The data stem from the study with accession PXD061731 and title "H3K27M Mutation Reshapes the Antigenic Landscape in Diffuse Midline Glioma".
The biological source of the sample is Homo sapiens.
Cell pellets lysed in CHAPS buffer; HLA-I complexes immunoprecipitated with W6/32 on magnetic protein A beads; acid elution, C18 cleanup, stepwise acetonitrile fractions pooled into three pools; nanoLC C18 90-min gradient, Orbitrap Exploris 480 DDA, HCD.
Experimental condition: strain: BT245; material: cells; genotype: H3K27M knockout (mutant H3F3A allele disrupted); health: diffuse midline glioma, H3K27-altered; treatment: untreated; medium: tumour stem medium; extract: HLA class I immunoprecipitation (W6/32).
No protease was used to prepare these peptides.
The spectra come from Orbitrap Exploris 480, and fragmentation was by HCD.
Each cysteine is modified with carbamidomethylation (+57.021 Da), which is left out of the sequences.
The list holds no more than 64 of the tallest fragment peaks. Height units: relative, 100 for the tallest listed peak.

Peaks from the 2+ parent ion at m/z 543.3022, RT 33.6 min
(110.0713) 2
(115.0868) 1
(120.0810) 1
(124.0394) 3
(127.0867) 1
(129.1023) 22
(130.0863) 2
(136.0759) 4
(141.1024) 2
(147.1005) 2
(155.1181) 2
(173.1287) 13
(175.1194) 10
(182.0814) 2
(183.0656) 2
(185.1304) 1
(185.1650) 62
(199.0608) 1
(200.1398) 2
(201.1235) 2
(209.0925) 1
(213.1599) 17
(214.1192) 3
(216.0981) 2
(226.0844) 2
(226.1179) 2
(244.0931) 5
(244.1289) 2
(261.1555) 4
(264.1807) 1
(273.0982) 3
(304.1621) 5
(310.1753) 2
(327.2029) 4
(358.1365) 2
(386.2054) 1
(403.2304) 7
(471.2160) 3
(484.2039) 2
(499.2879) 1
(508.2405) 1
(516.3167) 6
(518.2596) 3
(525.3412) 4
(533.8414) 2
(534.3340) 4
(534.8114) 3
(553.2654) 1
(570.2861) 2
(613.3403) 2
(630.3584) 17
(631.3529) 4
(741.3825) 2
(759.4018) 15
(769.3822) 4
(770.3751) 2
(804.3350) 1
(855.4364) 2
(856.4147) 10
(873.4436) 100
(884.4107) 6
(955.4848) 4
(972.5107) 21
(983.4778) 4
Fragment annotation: 175.12 y1 +R | 304.16 y2 +E | 403.23 y3 +V | 516.32 y4 +L | 630.36 y5 +N | 759.40 y6 +E | 873.44 y7 +N | 972.51 y8 +V | 213.16 b2 +IV | 327.20 b3 +N | 570.29 b5 +EN | 386.21 y3-17 | 499.29 y4-17 | 855.44 y7-18 | 856.41 y7-17 | 955.48 y8-17 | 310.18 b3-17 | 553.27 b5-17 | 185.17 a2 | 214.12 int. VN | 216.10 int. NE-28 | 226.08 int. NE-18 | 244.09 int. NE | 358.14 int. NEN
Possible sequences: {"IVNENLVER": "almost certain, 99%"}
Molecular formula: C46H80N14O16
Calculated mass: 1084.5877 Da
Cleavages seen: 8 of 8
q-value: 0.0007
Precursor neutral mass: 1084.590 Da